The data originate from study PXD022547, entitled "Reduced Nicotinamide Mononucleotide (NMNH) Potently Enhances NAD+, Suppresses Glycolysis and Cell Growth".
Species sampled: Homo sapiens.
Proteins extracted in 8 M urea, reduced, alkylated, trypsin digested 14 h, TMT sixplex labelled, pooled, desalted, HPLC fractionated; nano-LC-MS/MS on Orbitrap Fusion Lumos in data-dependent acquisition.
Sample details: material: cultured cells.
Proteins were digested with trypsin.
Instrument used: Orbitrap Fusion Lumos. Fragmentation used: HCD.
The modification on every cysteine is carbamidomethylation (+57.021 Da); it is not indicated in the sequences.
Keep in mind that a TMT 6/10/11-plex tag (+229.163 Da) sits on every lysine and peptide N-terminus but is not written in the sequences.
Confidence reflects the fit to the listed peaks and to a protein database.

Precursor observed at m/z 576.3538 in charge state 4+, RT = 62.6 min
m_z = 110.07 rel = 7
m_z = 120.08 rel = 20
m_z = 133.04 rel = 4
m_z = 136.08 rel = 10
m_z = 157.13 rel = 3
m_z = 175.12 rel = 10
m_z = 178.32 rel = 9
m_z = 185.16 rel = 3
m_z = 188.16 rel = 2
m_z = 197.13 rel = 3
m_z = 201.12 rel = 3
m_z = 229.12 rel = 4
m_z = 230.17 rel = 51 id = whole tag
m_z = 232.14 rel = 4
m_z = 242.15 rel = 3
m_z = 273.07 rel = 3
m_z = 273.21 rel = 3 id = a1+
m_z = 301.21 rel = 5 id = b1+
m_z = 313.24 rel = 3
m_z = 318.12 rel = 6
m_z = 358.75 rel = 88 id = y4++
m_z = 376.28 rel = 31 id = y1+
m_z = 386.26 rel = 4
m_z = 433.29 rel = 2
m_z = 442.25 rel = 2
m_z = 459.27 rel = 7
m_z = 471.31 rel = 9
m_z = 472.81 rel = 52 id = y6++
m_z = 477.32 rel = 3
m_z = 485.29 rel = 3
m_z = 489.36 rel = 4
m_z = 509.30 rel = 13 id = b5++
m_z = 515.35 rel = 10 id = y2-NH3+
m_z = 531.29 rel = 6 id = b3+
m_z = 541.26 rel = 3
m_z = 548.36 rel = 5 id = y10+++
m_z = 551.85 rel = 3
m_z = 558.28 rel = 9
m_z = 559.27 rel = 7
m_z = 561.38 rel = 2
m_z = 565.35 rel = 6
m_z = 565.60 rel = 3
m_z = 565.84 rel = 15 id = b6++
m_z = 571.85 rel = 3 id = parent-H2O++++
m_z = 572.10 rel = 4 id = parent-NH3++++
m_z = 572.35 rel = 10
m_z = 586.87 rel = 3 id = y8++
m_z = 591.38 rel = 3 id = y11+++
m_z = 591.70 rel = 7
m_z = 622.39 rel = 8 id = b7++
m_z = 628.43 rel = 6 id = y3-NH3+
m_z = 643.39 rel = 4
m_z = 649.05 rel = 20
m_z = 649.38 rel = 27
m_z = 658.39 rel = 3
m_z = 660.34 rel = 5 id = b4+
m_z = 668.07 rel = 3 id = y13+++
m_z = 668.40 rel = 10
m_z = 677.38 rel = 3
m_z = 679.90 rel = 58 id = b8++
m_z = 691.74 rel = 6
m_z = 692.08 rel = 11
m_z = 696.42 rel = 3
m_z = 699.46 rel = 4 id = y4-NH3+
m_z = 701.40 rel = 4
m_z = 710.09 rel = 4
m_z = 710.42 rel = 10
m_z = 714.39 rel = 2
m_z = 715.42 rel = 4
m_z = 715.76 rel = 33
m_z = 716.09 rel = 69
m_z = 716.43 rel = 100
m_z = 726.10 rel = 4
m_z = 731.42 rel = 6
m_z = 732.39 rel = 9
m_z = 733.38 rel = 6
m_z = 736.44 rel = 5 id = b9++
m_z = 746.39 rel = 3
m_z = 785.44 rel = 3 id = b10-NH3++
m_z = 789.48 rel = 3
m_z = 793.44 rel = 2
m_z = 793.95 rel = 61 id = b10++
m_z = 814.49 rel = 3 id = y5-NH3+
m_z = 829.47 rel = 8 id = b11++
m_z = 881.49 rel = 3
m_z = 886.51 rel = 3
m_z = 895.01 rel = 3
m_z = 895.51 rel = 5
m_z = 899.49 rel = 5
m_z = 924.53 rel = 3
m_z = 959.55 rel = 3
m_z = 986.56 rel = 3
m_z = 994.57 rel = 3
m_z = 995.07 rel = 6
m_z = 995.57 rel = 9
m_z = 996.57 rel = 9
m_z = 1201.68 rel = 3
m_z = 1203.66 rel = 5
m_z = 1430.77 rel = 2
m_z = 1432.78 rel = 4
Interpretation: ATEEKLLDLDALRK
Reliability: confident, 99%
Close rivals: none
Modifications: only the fixed ones
Chemical formula: C94[13C]12H183N22[15N]3O30
Error: -0.7 ppm
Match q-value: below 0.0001
Protein: CAP-Gly domain-containing linker protein 1 (CLIP1, P30622)
Measured neutral mass: 2301.386 Da
Residues whose order the peaks leave open: T2-E3, L12-R13